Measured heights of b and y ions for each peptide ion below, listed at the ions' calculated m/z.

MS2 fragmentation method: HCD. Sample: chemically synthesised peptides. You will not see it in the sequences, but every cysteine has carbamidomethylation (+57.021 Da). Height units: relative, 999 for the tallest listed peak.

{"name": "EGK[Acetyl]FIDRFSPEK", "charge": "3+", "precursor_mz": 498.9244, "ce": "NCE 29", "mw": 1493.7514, "msms": [[147.113, 100, "y1"], [276.155, 10, "y2"], [357.177, 30, "b3"], [373.208, 80, "y3"], [382.208, 80, "y6++"], [439.722, 300, "y7++"], [460.240, 20, "y4"], [496.264, 529, "y8++"], [569.798, 999, "y9++"], [607.309, 20, "y5"], [654.851, 80, "y10++"], [683.362, 80, "y11++"], [878.437, 20, "y7"]]}

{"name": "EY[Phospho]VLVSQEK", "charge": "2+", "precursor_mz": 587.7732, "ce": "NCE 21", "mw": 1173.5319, "msms": [[147.113, 40, "y1"], [276.155, 50, "y2"], [373.080, 80, "b2"], [404.214, 70, "y3"], [472.148, 90, "b3"], [491.246, 999, "y4"], [585.232, 110, "b4"], [590.314, 460, "y5"], [684.300, 80, "b5"], [703.398, 250, "y6"], [802.467, 140, "y7"], [1028.434, 10, "b8"]]}

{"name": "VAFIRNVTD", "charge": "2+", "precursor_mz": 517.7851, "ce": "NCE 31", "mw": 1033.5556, "msms": [[134.045, 100, "y1"], [171.113, 500, "b2"], [235.092, 330, "y2"], [318.181, 120, "b3"], [359.198, 130, "y6++"], [400.742, 50, "b7++"], [432.732, 60, "y7++"], [451.266, 70, "b8++"], [604.305, 200, "y5"], [701.409, 160, "b6"], [717.389, 320, "y6"], [800.478, 250, "b7"], [864.457, 999, "y7"], [901.525, 50, "b8"], [935.495, 350, "y8"]]}

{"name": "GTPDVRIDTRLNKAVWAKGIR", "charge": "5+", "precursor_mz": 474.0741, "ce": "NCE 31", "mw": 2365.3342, "msms": [[159.076, 150, "b2"], [175.119, 50, "y1"], [237.163, 40, "y4++"], [272.682, 20, "y5++"], [288.203, 10, "y2"], [345.224, 230, "y3"], [365.722, 100, "y6++"], [415.256, 30, "y7++"], [450.774, 20, "y8++"], [471.293, 70, "y12+++"], [473.319, 200, "y4"], [504.976, 999, "y13+++"], [544.357, 210, "y5"], [546.309, 70, "b15+++"], [581.013, 10, "y15+++"], [730.436, 110, "y6"], [829.504, 30, "y7"]]}

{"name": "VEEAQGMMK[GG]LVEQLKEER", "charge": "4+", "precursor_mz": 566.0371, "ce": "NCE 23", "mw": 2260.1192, "msms": [[229.118, 350, "b2"], [304.162, 20, "y2"], [358.161, 30, "b3"], [401.725, 10, "y6++"], [429.198, 20, "b4"], [462.596, 20, "y10+++"], [466.246, 30, "y7++"], [506.277, 80, "y11+++"], [515.780, 70, "y8++"], [549.957, 20, "y12+++"], [559.752, 10, "b9++"], [561.299, 20, "y4"], [568.964, 80, "y13+++"], [572.322, 120, "y9++"], [611.650, 50, "y14+++"], [614.278, 30, "b6"], [616.294, 10, "b10++"], [635.329, 220, "y15+++"], [653.329, 20, "b16+++"], [674.383, 10, "y5"], [678.343, 999, "y16+++"], [693.391, 90, "y10++"], [721.358, 430, "y17+++"], [745.319, 20, "b7"], [758.911, 80, "y11++"], [802.442, 10, "y6"], [824.431, 20, "y12++"], [852.942, 110, "y13++"], [916.971, 30, "y14++"], [952.490, 20, "y15++"]]}

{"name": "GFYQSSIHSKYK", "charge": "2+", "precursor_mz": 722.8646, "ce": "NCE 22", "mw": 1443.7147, "msms": [[147.113, 150, "y1"], [205.097, 70, "b2"], [310.176, 340, "y2"], [368.160, 170, "b3"], [438.271, 50, "y3"], [496.219, 80, "b4"], [525.303, 300, "y4"], [539.288, 170, "y9++"], [583.251, 100, "b5"], [620.820, 999, "y10++"], [649.812, 290, "b11++"], [662.362, 340, "y5"], [694.354, 130, "y11++"], [775.446, 100, "y6"], [862.478, 300, "y7"], [920.426, 220, "b8"], [949.510, 559, "y8"], [1007.458, 70, "b9"], [1077.569, 200, "y9"], [1135.553, 200, "b10"], [1240.632, 110, "y10"], [1298.616, 130, "b11"]]}

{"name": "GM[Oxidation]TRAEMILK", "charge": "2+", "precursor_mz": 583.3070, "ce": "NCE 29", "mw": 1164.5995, "msms": [[147.113, 769, "y1"], [205.064, 20, "b2"], [260.197, 619, "y2"], [373.281, 50, "y3"], [397.170, 160, "b7++"], [453.712, 100, "b8++"], [481.279, 60, "y8++"], [504.321, 70, "y4"], [510.254, 30, "b9++"], [662.293, 170, "b6"], [704.401, 30, "y6"], [793.333, 529, "b7"], [906.417, 999, "b8"], [961.550, 20, "y8"], [1019.501, 619, "b9"]]}

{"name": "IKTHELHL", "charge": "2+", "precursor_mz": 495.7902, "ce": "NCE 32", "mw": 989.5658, "msms": [[132.102, 100, "y1"], [242.186, 290, "b2"], [269.161, 619, "y2"], [324.677, 90, "y5++"], [343.234, 70, "b3"], [375.201, 220, "y6++"], [382.245, 240, "y3"], [430.243, 370, "b7++"], [439.248, 699, "y7++"], [511.287, 260, "y4"], [609.336, 110, "b5"], [648.346, 350, "y5"], [722.420, 120, "b6"], [749.394, 999, "y6"], [859.478, 70, "b7"], [877.489, 210, "y7"]]}

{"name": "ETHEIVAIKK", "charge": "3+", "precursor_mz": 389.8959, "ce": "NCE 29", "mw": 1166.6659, "msms": [[147.113, 250, "y1"], [194.650, 30, "y3++"], [230.168, 150, "y4++"], [249.103, 20, "b4++"], [275.208, 519, "y2"], [279.702, 60, "y5++"], [368.156, 100, "b3"], [388.292, 310, "y3"], [459.329, 999, "y4"], [469.295, 110, "y8++"], [497.199, 360, "b4"], [511.287, 40, "b9++"], [519.819, 40, "y9++"], [558.397, 190, "y5"], [610.283, 250, "b5"], [671.481, 30, "y6"], [709.352, 40, "b6"], [780.389, 20, "b7"], [800.524, 40, "y7"]]}

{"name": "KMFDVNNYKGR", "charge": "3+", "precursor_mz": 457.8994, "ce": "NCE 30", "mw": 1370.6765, "msms": [[175.119, 200, "y1"], [232.140, 999, "y2"], [260.143, 70, "b2"], [262.153, 50, "y4++"], [319.174, 240, "y5++"], [360.235, 70, "y3"], [376.196, 40, "y6++"], [407.211, 100, "b3"], [425.730, 60, "y7++"], [522.238, 739, "b4"], [556.778, 50, "y9++"], [621.307, 460, "b5"], [622.298, 120, "y10++"], [637.342, 959, "y5"], [735.349, 260, "b6"], [751.385, 410, "y6"], [850.453, 60, "y7"], [965.480, 80, "y8"]]}

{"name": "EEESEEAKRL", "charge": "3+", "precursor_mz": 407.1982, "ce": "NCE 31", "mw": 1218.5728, "msms": [[132.102, 110, "y1"], [244.171, 150, "y4++"], [259.092, 90, "b2"], [288.203, 170, "y2"], [308.692, 130, "y5++"], [373.214, 180, "y6++"], [416.298, 210, "y3"], [416.730, 999, "y7++"], [481.251, 370, "y8++"], [487.335, 420, "y4"], [545.772, 50, "y9++"], [616.378, 360, "y5"], [745.420, 110, "y6"], [832.452, 50, "y7"]]}

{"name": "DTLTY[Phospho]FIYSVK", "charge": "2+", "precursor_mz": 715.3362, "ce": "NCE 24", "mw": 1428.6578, "msms": [[147.113, 80, "y1"], [217.082, 180, "b2"], [246.181, 30, "y2"], [330.166, 90, "b3"], [333.213, 200, "y3"], [431.214, 130, "b4"], [496.277, 180, "y4"], [550.757, 190, "y8++"], [607.299, 999, "y9++"], [609.361, 70, "y5"], [657.823, 40, "y10++"], [674.243, 30, "b5"], [756.429, 210, "y6"], [821.312, 50, "b6"], [934.396, 50, "b7"], [999.459, 410, "y7"], [1097.459, 40, "b8"], [1100.506, 729, "y8"], [1213.590, 150, "y9"]]}